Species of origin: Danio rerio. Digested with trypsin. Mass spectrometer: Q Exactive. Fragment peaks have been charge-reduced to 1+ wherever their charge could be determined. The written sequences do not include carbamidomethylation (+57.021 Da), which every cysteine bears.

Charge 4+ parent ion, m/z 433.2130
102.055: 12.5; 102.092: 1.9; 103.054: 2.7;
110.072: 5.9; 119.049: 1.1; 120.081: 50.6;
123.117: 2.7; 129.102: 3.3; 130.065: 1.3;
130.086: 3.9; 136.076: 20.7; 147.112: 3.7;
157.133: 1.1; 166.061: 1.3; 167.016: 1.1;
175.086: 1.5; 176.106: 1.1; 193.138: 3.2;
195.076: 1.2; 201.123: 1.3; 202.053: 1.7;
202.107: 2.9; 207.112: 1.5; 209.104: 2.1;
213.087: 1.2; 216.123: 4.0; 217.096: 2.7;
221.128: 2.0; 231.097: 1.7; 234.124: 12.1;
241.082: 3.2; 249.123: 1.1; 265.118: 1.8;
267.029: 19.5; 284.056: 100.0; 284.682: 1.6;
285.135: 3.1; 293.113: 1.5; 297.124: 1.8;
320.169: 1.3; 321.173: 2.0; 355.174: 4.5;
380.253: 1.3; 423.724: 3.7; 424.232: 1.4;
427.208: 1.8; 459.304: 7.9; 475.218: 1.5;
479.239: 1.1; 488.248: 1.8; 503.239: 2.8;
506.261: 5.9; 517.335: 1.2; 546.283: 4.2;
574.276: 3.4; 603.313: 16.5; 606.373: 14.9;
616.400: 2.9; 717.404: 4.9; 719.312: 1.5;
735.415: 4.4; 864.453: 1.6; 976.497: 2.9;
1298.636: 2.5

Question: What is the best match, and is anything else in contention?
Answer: FFHAAYEEEFGRVK 99%

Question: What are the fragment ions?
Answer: 120.08 -> Imm-F, 136.08 -> Imm-Y, 606.37 -> y5+, 102.06 -> Imm-E, 459.30 -> y4+, 110.07 -> Imm-H, 717.40 -> y6-H2O+, 735.42 -> y6+, 546.28 -> a5+, 130.09 -> y1-NH3+, 423.72 -> y7-H2O++, 147.11 -> y1+, 574.28 -> b5+, 129.10 -> y1-H2O+, 503.24 -> b4+, 1298.64 -> y11+, 488.25 -> y8-H2O++, 427.21 -> int FHAA, 864.45 -> y7+, 479.24 -> y12+++